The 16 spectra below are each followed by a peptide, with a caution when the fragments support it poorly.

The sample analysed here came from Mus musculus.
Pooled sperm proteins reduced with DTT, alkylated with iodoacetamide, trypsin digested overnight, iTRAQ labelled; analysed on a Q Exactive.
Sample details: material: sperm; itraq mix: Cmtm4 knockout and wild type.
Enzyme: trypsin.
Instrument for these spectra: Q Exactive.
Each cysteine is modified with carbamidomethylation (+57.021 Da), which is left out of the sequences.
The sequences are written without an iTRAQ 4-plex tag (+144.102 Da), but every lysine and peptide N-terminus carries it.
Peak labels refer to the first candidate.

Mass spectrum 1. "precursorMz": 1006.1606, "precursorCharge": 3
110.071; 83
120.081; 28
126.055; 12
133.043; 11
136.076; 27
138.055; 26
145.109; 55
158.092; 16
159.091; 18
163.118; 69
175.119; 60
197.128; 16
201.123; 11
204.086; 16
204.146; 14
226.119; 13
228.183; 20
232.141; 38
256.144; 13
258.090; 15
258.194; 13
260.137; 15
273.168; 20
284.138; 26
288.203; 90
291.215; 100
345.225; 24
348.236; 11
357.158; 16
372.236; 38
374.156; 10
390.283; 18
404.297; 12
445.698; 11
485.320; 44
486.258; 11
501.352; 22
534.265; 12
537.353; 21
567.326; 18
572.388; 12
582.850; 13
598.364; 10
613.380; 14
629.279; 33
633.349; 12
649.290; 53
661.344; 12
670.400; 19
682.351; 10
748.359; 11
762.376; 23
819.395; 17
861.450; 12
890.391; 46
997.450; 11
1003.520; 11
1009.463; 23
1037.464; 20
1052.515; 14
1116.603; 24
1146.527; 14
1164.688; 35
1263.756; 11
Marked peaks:
- 291.215: y1
- 567.326: y3
- 682.351: y4
- 1164.688: y7
- 582.850: y7^2
- 1263.756: y8
- 232.141: b1
- 534.265: b4
- 649.290: b5
- 762.376: b6
- 819.395: b7
- 204.146: a1
- 598.364: internal PIKD
- 120.081: F immonium
- 133.043: C(cam) immonium
- 159.091: W immonium
- 145.109: intact tag
Candidate: STSNDLGCTCDPWIVPIKDFEK via the M+2 peak
Probability: 90%
Neutral mass: 3015.460 Da (M+2 peak)

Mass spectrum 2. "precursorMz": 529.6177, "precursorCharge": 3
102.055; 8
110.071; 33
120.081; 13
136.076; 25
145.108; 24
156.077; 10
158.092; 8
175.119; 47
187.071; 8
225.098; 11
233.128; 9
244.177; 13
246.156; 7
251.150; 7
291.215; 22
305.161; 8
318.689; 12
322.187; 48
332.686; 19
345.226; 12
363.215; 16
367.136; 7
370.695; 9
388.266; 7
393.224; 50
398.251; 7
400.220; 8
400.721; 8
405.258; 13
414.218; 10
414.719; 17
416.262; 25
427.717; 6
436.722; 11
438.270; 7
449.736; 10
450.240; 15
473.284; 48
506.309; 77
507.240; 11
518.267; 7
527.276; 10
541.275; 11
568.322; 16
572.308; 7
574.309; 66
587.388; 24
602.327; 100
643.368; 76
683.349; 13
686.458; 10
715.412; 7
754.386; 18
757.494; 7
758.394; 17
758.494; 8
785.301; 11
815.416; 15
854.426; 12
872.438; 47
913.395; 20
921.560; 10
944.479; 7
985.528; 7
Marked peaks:
- 175.119: y1
- 322.187: y2
- 393.224: y3
- 506.309: y4
- 643.368: y5
- 758.394: y6
- 815.416: y7
- 872.438: y8
- 436.722: y8^2
- 985.528: y9
- 244.177: b1
- 345.226: b2
- 416.262: b3
- 473.284: b4
- 602.327: b5
- 715.412: b6
- 944.479: b9
- 541.275: b10^2
- 158.092: y1-NH3
- 305.161: y2-NH3
- 398.251: b3-H2O
- 388.266: a3
- 187.071: internal GE
- 251.150: internal HL
- 367.136: internal GGN(deam)H
- 102.055: E immonium
- 110.071: H immonium
- 120.081: F immonium
- 145.108: intact tag
Candidate: VTAGELGGN(deam)HLAFR
Probability: 99%
Neutral mass: 1585.831 Da

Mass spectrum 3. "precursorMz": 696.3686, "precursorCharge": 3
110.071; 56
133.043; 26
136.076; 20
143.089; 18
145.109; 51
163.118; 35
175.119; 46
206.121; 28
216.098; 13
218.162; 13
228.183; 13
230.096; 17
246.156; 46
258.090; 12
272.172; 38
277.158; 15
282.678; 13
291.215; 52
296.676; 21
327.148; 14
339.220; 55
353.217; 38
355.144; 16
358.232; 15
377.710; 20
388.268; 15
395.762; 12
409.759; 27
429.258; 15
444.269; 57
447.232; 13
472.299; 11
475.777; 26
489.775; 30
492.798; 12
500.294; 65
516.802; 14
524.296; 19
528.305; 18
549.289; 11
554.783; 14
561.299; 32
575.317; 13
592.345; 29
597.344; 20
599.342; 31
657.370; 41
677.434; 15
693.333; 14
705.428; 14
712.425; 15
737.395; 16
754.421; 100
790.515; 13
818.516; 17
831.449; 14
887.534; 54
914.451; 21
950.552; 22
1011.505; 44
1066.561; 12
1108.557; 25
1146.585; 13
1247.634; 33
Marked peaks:
- 175.119: y1
- 447.232: y4
- 657.370: y6
- 754.421: y7
- 377.710: y7^2
- 914.451: y8
- 1011.505: y9
- 1108.557: y10
- 554.783: y10^2
- 358.232: b2
- 592.345: b4
- 296.676: b4^2
- 705.428: b5
- 353.217: b5^2
- 818.516: b6
- 409.759: b6^2
- 489.775: b7^2
- 737.395: y7-NH3
- 575.317: b4-NH3
- 677.434: a5
- 790.515: a6
- 355.144: internal CPP
- 110.071: H immonium
- 133.043: C(cam) immonium
- 145.109: intact tag
Candidate: GRPHLLCPPCPPIGQSR via the M+1 peak
Probability: 99%
Neutral mass: 2086.084 Da (M+1 peak)

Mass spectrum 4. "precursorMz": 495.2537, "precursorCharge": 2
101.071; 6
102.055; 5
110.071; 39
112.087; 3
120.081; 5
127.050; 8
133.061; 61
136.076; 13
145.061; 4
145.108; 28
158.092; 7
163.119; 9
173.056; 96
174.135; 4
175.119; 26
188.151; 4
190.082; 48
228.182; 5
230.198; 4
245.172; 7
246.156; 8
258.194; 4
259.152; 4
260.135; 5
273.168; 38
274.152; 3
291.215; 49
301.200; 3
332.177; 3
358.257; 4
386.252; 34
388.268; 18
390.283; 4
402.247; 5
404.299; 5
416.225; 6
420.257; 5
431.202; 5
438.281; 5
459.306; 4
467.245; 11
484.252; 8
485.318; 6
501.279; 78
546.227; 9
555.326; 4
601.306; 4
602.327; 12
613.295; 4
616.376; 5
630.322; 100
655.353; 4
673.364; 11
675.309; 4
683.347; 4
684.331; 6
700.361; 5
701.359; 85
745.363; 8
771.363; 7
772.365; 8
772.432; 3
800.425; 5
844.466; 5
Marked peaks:
- 133.061: y1
- 190.082: y2
- 273.168: b1
- 386.252: b2
- 501.279: b3
- 630.322: b4
- 701.359: b5
- 800.425: b6
- 173.056: y2-NH3
- 484.252: b3-NH3
- 613.295: b4-NH3
- 683.347: b5-H2O
- 684.331: b5-NH3
- 245.172: a1
- 358.257: a2
- 602.327: a4
- 673.364: a5
- 772.432: a6
- 101.071: Q immonium
- 102.055: E immonium
- 145.108: intact tag
Candidate: QLDEAVGN
Probability: 99%
Neutral mass: 988.493 Da

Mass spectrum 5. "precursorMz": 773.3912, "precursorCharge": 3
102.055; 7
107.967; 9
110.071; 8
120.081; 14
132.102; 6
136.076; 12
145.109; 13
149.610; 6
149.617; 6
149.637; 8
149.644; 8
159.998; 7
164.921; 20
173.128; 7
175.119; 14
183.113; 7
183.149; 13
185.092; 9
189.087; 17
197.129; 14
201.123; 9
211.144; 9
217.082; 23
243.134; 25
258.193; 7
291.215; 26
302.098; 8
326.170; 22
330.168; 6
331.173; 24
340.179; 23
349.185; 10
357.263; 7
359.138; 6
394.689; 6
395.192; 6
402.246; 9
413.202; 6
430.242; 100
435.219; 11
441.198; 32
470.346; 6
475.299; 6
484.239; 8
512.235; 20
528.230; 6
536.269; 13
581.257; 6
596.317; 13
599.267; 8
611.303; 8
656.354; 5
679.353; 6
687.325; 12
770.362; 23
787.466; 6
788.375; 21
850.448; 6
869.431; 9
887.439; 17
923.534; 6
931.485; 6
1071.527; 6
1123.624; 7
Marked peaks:
- 132.102: y1
- 331.173: b2
- 430.242: b3
- 687.325: b5
- 788.375: b6
- 887.439: b7
- 243.134: y2-H2O
- 330.168: y3-H2O
- 770.362: b6-H2O
- 869.431: b7-H2O
- 1071.527: b9-H2O
- 402.246: a3
- 302.098: internal DDA
- 326.170: internal EVP
- 359.138: internal PCT
- 413.202: internal SPLD
- 441.198: internal PLDD
- 512.235: internal PLDDA
- 611.303: internal PLDDAV
- 102.055: E immonium
- 145.109: intact tag
Candidate: GEVPCTVTTASPLDDAVLSEL
Probability: 90%
Neutral mass: 2317.152 Da

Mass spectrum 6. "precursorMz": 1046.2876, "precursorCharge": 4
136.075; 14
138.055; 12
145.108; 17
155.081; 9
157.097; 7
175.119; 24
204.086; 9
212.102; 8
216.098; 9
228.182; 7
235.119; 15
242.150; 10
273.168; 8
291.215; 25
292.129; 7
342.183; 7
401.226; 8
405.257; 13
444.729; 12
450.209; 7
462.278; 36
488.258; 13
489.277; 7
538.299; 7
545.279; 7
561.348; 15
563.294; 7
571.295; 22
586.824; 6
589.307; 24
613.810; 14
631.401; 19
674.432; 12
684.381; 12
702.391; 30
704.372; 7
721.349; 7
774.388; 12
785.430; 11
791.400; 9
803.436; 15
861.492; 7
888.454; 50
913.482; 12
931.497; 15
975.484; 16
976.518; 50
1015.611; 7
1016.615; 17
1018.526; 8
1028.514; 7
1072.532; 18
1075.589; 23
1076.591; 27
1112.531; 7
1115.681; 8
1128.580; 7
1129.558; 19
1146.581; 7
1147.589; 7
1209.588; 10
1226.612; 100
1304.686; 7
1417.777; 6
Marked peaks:
- 175.119: y1
- 489.277: y4
- 704.372: y6
- 791.400: y7
- 888.454: y8
- 444.729: y8^2
- 975.484: y9
- 1072.532: y10
- 1129.558: y11
- 1226.612: y12
- 613.810: y12^2
- 273.168: b1
- 488.258: b3
- 589.307: b4
- 702.391: b5
- 803.436: b6
- 931.497: b7
- 1018.526: b8
- 1146.581: b9
- 1112.531: y11-NH3
- 1209.588: y12-NH3
- 571.295: b4-H2O
- 684.381: b5-H2O
- 785.430: b6-H2O
- 913.482: b7-H2O
- 1128.580: b9-H2O
- 155.081: internal PG
- 216.098: internal SQ
- 235.119: internal PH
- 242.150: internal IQ
- 292.129: internal QY
- 450.209: internal PHSQ
- 563.294: internal PHSQL
- 136.075: Y immonium
- 145.108: intact tag
- 1147.589: b9 13C
Candidate: QSQTLTQSQYQSIQLATPHSQLQTLPGPSPSSQSQVR via the M+1 peak
Probability: 75%
Neutral mass: 4181.121 Da (M+1 peak)

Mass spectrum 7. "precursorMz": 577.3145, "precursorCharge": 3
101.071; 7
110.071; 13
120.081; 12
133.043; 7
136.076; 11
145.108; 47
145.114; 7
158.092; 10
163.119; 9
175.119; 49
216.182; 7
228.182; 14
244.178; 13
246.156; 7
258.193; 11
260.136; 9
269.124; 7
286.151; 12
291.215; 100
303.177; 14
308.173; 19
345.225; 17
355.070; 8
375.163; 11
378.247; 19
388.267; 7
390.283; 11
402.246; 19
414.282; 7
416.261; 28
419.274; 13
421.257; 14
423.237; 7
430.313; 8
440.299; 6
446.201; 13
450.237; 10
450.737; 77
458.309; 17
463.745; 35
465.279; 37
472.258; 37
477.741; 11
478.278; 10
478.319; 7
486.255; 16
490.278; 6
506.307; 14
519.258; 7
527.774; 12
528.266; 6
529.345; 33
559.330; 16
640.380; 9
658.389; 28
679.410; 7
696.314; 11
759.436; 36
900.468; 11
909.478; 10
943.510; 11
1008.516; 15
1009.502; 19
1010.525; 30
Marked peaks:
- 175.119: y1
- 303.177: y2
- 416.261: y3
- 529.345: y4
- 658.389: y5
- 759.436: y6
- 900.468: b5
- 450.737: b5^2
- 486.255: b6^2
- 158.092: y1-NH3
- 286.151: y2-NH3
- 640.380: y5-H2O
- 477.741: b6-NH3^2
- 527.774: b7-H2O^2
- 528.266: b7-NH3^2
- 101.071: Q immonium
- 145.108: intact tag
Candidate: KEED(-h2o)QATEILQR
Probability: 45%
Competing matches: KE(-h2o)EDQATEILQR, 20%; KEE(-h2o)DQATEILQR, 20%
Neutral mass: 1728.922 Da

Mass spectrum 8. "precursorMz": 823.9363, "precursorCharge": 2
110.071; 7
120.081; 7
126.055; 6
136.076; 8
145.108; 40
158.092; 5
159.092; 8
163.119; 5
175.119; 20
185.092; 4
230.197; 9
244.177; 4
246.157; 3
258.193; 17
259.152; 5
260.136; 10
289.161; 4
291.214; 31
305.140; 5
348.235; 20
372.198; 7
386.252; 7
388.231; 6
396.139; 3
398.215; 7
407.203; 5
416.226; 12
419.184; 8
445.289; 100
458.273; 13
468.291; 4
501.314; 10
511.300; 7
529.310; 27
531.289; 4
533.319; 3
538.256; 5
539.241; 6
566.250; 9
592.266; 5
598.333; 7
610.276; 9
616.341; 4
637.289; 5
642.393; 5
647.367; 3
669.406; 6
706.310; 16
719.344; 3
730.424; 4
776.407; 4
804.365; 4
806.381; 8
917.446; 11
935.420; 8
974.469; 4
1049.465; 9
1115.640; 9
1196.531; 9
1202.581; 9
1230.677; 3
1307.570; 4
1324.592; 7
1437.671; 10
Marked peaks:
- 291.214: y1
- 348.235: y2
- 445.289: y3
- 730.424: y6
- 416.226: b3
- 529.310: b4
- 616.341: b5
- 917.446: b7
- 974.469: b8
- 1202.581: b10
- 398.215: b3-H2O
- 511.300: b4-H2O
- 598.333: b5-H2O
- 388.231: a3
- 501.314: a4
- 159.092: W immonium
- 145.108: intact tag
Candidate: PSSISWDGLDPGK
Probability: 99%
Neutral mass: 1645.858 Da

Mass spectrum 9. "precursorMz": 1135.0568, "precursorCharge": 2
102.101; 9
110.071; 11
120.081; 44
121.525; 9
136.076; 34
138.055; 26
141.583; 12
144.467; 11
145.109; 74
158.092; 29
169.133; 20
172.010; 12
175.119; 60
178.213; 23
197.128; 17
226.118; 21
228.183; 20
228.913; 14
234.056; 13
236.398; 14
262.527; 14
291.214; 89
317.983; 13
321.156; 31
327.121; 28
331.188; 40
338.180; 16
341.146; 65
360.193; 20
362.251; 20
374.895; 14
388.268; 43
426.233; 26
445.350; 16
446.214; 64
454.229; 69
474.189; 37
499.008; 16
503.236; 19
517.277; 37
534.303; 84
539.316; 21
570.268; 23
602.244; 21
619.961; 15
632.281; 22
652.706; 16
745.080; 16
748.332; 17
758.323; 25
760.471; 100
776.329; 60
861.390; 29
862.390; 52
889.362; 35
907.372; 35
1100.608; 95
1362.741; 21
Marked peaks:
- 175.119: y1
- 338.180: y2
- 534.303: y4
- 760.471: y6
- 1100.608: y9
- 1362.741: y11
- 331.188: b1
- 446.214: b2
- 503.236: b3
- 632.281: b4
- 776.329: b6
- 907.372: b7
- 158.092: y1-NH3
- 321.156: y2-NH3
- 517.277: y4-NH3
- 758.323: b6-H2O
- 889.362: b7-H2O
- 748.332: a6
- 169.133: internal VP-CO
- 197.128: internal VP
- 226.118: internal PQ
- 341.146: internal PQD
- 360.193: internal YVP
- 454.229: internal PQDL
- 136.076: Y immonium
- 145.109: intact tag
Candidate: WN(deam)GEGSMYVPQDLLPVYR
Probability: 99%
Neutral mass: 2268.099 Da

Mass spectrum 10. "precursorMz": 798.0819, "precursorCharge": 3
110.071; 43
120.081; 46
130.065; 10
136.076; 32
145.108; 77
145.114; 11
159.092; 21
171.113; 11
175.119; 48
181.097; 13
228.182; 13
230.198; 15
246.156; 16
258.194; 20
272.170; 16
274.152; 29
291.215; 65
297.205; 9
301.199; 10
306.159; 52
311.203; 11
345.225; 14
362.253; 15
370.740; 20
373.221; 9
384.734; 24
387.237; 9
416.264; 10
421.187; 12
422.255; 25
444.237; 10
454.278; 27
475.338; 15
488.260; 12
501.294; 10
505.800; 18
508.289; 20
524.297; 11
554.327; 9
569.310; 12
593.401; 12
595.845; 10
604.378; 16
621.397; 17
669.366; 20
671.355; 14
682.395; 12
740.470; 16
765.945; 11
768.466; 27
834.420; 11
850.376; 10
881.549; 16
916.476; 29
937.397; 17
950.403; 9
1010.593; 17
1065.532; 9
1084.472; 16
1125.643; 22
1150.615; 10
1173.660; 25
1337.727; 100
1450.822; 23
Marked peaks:
- 175.119: y1
- 306.159: y2
- 421.187: y3
- 850.376: y7
- 937.397: y8
- 1084.472: y9
- 621.397: b3
- 311.203: b3^2
- 768.466: b4
- 384.734: b4^2
- 881.549: b5
- 1010.593: b6
- 505.800: b6^2
- 554.327: b7^2
- 595.845: b8-H2O^2
- 593.401: a3
- 740.470: a4
- 120.081: F immonium
- 145.108: intact tag
Candidate: KGFFIEPTVFSNVTDDMR via the M+1 peak
Probability: 99%
Neutral mass: 2391.224 Da (M+1 peak)

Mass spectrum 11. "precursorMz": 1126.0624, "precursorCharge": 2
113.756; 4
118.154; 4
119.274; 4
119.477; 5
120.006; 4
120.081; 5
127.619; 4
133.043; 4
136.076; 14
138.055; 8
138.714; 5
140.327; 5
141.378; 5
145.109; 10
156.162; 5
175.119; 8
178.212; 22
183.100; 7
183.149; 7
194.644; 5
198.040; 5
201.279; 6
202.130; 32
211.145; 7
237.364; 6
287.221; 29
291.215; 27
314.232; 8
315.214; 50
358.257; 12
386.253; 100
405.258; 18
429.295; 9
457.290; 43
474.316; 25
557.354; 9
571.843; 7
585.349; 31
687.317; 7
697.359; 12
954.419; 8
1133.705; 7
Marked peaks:
- 291.215: y1
- 405.258: y2
- 697.359: y4
- 202.130: b1
- 315.214: b2
- 386.253: b3
- 457.290: b4
- 585.349: b5
- 954.419: y6-NH3
- 287.221: a2
- 358.257: a3
- 429.295: a4
- 557.354: a5
- 183.149: internal PL-CO
- 211.145: internal PL
- 133.043: C(cam) immonium
- 136.076: Y immonium
- 145.109: intact tag
Candidate: GIAAQPLYTGYCNYENK via the M+1 peak
Probability: 99%
Neutral mass: 2250.110 Da (M+1 peak)

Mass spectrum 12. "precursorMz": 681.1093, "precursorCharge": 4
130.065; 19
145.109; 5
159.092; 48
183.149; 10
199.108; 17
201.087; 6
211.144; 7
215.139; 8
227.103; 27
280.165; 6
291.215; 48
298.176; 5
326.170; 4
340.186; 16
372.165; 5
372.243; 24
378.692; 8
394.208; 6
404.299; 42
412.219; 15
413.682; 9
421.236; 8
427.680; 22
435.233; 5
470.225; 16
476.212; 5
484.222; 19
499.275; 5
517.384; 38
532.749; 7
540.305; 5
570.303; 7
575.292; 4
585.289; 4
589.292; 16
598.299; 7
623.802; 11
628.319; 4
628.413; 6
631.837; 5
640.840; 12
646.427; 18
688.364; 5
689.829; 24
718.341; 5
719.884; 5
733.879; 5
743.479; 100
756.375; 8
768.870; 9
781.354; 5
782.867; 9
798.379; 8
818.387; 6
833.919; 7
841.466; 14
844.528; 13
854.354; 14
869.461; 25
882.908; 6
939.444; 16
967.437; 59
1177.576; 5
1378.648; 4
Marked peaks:
- 291.215: y1
- 404.299: y2
- 517.384: y3
- 646.427: y4
- 743.479: y5
- 372.243: y5^2
- 844.528: y6
- 854.354: b5
- 427.680: b5^2
- 967.437: b6
- 484.222: b6^2
- 532.749: b7^2
- 1177.576: b8
- 589.292: b8^2
- 1378.648: b10
- 689.829: b10^2
- 782.867: b11^2
- 818.387: b12^2
- 882.908: b13^2
- 939.444: b14^2
- 628.413: y4-H2O
- 499.275: b3-H3PO4
- 628.319: b4-H3PO4
- 756.375: b5-H3PO4
- 378.692: b5-H3PO4^2
- 869.461: b6-H3PO4
- 435.233: b6-H3PO4^2
- 540.305: b8-H3PO4^2
- 623.802: b9-H2O^2
- 640.840: b10-H3PO4^2
- 733.879: b11-H3PO4^2
- 833.919: b13-H3PO4^2
- 183.149: internal IP-CO
- 199.108: internal TP
- 201.087: internal AE
- 211.144: internal IP
- 215.139: internal LT
- 227.103: internal PE
- 280.165: internal PLS-H2O
- 298.176: internal PLS
- 340.186: internal PEL
- 372.165: internal NWA
- 412.219: internal PLSN
- 598.299: internal PLSNW
- 159.092: W immonium
- 145.109: intact tag
Candidate: ERS(ph)EQIPLSNWAELTPELLK
Probability: 95%
Neutral mass: 2720.408 Da

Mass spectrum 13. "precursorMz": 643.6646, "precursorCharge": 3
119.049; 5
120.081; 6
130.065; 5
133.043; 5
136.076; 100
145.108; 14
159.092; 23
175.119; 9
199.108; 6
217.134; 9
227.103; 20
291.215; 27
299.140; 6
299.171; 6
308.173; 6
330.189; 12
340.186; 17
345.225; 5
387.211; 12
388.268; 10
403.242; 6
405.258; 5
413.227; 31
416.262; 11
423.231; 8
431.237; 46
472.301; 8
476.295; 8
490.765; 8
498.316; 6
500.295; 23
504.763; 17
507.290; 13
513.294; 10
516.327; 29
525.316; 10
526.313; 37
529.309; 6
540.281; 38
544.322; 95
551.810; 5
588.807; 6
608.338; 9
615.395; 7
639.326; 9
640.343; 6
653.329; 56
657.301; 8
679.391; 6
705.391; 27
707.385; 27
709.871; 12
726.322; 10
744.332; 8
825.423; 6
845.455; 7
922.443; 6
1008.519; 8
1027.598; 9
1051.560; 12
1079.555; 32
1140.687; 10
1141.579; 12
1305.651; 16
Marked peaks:
- 291.215: y1
- 507.290: y3
- 608.338: y4
- 705.391: y5
- 922.443: y7
- 345.225: b2
- 416.262: b3
- 544.322: b4
- 707.385: b5
- 526.313: b4-H2O
- 388.268: a3
- 516.327: a4
- 679.391: a5
- 133.043: C(cam) immonium
- 136.076: Y immonium
- 159.092: W immonium
- 145.108: intact tag
Candidate: SIAQYWLGCPTSEK via the M+1 peak
Probability: 99%
Neutral mass: 1927.972 Da (M+1 peak)

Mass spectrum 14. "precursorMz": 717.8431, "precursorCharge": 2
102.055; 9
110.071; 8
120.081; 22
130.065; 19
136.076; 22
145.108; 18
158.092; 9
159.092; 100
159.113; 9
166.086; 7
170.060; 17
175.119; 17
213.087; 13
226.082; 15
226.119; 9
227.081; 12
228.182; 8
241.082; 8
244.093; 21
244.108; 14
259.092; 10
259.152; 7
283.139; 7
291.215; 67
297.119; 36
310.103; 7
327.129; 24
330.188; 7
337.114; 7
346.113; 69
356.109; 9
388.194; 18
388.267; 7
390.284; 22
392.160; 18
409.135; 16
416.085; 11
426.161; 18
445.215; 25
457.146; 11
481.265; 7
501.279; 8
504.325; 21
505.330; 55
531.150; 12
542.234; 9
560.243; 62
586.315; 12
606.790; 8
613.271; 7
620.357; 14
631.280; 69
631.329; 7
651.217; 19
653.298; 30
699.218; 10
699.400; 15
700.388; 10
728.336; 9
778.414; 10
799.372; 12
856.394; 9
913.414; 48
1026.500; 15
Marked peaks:
- 166.086: y1
- 330.188: b2
- 445.215: b3
- 560.243: b4
- 631.280: b5
- 728.336: b6
- 799.372: b7
- 856.394: b8
- 913.414: b9
- 1026.500: b10
- 542.234: b4-H2O
- 613.271: b5-H2O
- 226.119: internal PAG
- 283.139: internal PAGG
- 120.081: F immonium
- 159.092: W immonium
- 145.108: intact tag
Candidate: GQDDAPAGGIWGF
Probability: 99%
Neutral mass: 1433.672 Da

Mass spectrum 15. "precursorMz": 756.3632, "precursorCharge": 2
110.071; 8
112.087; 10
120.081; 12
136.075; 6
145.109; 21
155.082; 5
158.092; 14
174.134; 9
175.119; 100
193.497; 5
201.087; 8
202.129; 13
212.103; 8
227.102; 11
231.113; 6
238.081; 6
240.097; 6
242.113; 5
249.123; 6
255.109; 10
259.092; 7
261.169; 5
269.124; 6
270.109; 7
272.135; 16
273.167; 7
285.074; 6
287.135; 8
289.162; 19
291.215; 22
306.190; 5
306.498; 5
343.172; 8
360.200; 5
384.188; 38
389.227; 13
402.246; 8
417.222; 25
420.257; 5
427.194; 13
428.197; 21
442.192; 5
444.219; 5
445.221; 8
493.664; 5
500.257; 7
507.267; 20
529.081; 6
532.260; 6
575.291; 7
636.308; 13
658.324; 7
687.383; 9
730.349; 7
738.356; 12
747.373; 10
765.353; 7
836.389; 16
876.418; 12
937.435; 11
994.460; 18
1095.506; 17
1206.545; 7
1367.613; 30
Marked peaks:
- 175.119: y1
- 360.200: y3
- 507.267: y4
- 636.308: y5
- 765.353: y6
- 836.389: y7
- 937.435: y8
- 994.460: y9
- 1095.506: y10
- 202.129: b1
- 289.162: b2
- 417.222: b3
- 575.291: b5
- 747.373: b7
- 876.418: b8
- 158.092: y1-NH3
- 272.135: y2-NH3
- 343.172: y3-NH3
- 500.257: b4-H2O
- 658.324: b6-H2O
- 730.349: b7-NH3
- 1206.545: b11-NH3
- 174.134: a1
- 261.169: a2
- 389.227: a3
- 201.087: internal AE
- 259.092: internal EE
- 269.124: internal QTG-H2O
- 287.135: internal QTG
- 112.087: R-NH3 immonium
- 120.081: F immonium
- 145.109: intact tag
Candidate: GSQTGTAEEFANR
Probability: 99%
Neutral mass: 1510.712 Da

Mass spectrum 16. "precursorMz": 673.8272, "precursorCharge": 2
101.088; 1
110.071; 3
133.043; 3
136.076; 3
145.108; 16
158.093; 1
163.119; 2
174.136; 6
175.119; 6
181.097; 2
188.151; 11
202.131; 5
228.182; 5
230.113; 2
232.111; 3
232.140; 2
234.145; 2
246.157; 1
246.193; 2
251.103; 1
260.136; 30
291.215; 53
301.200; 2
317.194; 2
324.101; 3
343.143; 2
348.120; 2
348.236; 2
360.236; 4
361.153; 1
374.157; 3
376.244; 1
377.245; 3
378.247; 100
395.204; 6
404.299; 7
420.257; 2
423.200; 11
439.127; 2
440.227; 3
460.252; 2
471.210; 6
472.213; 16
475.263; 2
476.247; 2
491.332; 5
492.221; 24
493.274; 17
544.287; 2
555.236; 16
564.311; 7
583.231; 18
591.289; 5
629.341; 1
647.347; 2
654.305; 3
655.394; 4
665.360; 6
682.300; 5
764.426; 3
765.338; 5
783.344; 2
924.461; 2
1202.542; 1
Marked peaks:
- 291.215: y1
- 378.247: y2
- 493.274: y3
- 564.311: y4
- 665.360: y5
- 764.426: y6
- 924.461: y7
- 260.136: b1
- 423.200: b2
- 583.231: b3
- 682.300: b4
- 783.344: b5
- 360.236: y2-H2O
- 475.263: y3-H2O
- 476.247: y3-NH3
- 647.347: y5-H2O
- 765.338: b5-H2O
- 232.140: a1
- 395.204: a2
- 555.236: a3
- 654.305: a4
- 324.101: internal YC
- 343.143: internal CVT-H2O
- 361.153: internal CVT
- 133.043: C(cam) immonium
- 136.076: Y immonium
- 145.108: intact tag
Candidate: DYCVTAN(deam)SK
Probability: 99%
Neutral mass: 1345.640 Da